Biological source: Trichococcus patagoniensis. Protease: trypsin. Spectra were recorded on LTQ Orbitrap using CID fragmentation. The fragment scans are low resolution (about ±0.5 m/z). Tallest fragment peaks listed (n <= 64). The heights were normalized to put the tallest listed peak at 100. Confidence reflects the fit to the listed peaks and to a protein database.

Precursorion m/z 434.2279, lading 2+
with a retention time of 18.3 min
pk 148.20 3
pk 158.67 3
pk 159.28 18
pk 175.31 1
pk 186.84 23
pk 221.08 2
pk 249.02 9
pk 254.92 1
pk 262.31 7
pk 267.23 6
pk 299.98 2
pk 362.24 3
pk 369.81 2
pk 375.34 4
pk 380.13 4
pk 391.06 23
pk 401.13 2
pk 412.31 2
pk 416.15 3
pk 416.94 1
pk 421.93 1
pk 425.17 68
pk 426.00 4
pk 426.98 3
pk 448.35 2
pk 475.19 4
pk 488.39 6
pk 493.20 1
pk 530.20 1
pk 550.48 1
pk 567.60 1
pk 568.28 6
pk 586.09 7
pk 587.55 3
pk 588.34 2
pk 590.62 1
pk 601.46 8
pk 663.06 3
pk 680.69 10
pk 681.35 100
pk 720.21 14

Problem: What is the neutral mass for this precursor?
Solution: A neutral mass of 866.441 Da follows from (m/z − 1.00728) × 2.

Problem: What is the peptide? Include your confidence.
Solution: SVLKYEE
Assignment confidence: fairly high, 85%
Close rivals: n/a

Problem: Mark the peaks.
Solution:
  148.20 y(1)
  568.28 y(4)
  681.35 y(5)
  391.06 y(6)++
  186.84 b(2)
  720.21 b(6)
  159.28 a(2)
  425.17 prec-H2O++